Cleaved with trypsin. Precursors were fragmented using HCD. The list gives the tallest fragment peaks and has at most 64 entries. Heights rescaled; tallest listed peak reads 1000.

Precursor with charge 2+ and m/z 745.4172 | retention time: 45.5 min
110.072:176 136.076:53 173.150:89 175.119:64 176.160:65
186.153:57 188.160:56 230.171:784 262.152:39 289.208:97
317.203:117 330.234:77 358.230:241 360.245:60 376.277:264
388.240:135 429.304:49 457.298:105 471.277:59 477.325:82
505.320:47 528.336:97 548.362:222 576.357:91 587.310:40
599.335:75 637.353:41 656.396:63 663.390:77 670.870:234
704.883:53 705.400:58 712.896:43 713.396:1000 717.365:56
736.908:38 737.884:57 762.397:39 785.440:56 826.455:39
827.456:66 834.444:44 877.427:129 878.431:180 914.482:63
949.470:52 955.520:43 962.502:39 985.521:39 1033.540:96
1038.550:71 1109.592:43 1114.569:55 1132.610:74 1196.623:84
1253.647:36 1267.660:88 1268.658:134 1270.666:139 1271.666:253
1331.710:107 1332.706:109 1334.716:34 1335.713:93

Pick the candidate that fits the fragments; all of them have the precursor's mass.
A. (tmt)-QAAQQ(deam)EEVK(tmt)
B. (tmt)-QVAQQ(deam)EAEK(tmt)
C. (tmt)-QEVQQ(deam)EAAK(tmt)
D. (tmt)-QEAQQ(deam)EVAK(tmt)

Answer: B
b and y ions matched to peaks: 4 for A, 16 for B, 4 for C and 4 for D.

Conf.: 99%
Peak identities: cleaved tag (230.171), y1 (376.277), b1 (358.230), b2 (457.298), b3 (528.336), y7 (1033.540), y3 (576.357), a1 (330.234), y8 (1132.610), b6 (914.482), b4 (656.396), y4 (705.400), b5 (785.440), b8 (1114.569), a2 (429.304), y2 (505.320), y5 (834.444), b7 (985.521), y6 (962.502), parent-NH3++ (736.908)